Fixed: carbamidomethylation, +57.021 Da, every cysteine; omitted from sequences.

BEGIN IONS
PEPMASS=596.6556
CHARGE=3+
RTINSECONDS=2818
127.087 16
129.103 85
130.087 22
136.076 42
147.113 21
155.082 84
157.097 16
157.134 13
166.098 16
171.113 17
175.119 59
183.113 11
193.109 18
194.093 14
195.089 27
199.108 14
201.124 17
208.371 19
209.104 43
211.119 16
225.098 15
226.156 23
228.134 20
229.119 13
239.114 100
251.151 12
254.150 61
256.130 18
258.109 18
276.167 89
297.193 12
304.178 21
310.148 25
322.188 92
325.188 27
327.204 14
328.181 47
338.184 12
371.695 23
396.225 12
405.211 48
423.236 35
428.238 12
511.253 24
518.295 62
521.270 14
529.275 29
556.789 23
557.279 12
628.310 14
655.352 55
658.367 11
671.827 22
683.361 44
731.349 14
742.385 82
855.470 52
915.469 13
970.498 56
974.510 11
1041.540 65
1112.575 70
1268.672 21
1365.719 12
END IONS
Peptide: IAHTPGVAADLSHIETR, confident, 99%
Modifications: none; Formula: C77H126N24O25; Error: +6.9 ppm; Intensity explained: 82%; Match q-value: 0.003; From protein: Malate dehydrogenase, mitochondrial (MDH2, K0J107); Location: 58-74; Taxon: Felis catus; Precursor neutral mass: 1786.945 Da; Residues the ladder does not order: I1-H3, G6-V7
Labelled peaks:
- 175.119: y1
- 276.167: y2
- 405.211: y3
- 518.295: y4
- 655.352: y5
- 328.181: y5^2
- 742.385: y6
- 371.695: y6^2
- 855.470: y7
- 428.238: y7^2
- 970.498: y8
- 1041.540: y9
- 521.270: y9^2
- 1112.575: y10
- 556.789: y10^2
- 1268.672: y12
- 1365.719: y13
- 683.361: y13^2
- 322.188: b3
- 423.236: b4
- 304.178: b3-18
- 658.367: b7-18
- 915.469: b10-18
- 157.134: a2
- 127.087: internal PG-28
- 129.103: internal GV-28
- 155.082: internal PG
- 157.097: internal GV
- 171.113: internal VA
- 183.113: internal LS-18
- 199.108: internal TP
- 201.124: internal LS
- 209.104: internal AH
- 211.119: internal HT-28
- 225.098: internal SH
- 228.134: internal GVA
- 229.119: internal DL
- 239.114: internal HT
- 251.151: internal HI
- 254.150: internal PGV
- 256.130: internal TPG
- 258.109: internal AAD
- 325.188: internal PGVA
- 338.184: internal LSH
- 396.225: internal PGVAA
- 511.253: internal PGVAAD

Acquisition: Source species: Felis catus. The proteins had been digested by trypsin. Data were collected with HCD fragmentation on Q Exactive HF.